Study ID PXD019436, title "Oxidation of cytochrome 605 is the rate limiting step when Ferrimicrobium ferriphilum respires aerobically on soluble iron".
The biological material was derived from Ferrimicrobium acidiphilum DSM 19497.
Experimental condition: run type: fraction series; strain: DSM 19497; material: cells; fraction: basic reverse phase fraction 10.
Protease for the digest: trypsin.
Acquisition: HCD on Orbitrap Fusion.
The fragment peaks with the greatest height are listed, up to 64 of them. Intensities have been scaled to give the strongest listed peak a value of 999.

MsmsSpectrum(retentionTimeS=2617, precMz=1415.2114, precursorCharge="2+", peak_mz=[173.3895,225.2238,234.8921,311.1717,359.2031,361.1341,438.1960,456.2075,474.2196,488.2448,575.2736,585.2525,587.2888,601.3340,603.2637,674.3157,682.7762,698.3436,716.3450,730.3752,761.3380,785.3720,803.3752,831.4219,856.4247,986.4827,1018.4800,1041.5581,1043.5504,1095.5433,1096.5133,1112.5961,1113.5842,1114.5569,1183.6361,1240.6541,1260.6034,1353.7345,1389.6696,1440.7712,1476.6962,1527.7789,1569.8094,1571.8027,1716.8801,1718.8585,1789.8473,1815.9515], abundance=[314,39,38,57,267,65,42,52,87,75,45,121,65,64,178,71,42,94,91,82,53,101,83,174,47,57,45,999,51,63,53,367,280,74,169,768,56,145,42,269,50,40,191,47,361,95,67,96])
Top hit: EISSGEISPNVFESIGAAPITQ(deam)LEPSR
Estimated confidence: 0.99
PTMs: deamidation on Q22
Protein match: Molybdate ABC transporter periplasmic substrate-binding protein (FEAC_29540, A0A0D8FQA8)
Residues: 64-90
Species: Ferrimicrobium acidiphilum
Neutral mass: 2828.408 Da
Residues the ladder does not order: E1-G5, P9-N10, P19-I20, P25-R27
Explained peaks: 311.17: internal PNV; 359.20: y3; 361.13: internal SSGE; 456.21: b5-H2O; 474.22: b5; 488.24: y4; 585.25: b6-H2O; 601.33: y5; 603.26: b6; 674.32: internal PNVFES; 698.34: b7-H2O; 716.35: b7; 730.38: y6; 785.37: b8-H2O; 803.38: b8; 831.42: y7; 1041.56: y9; 1095.54: b11-H2O; 1096.51: b11-NH3; 1112.60: y10; 1183.64: y11; 1240.65: y12; 1260.60: b12; 1353.73: y13; 1389.67: b13; 1440.77: y14; 1476.70: b14; 1569.81: y15; 1716.88: y16; 1815.95: y17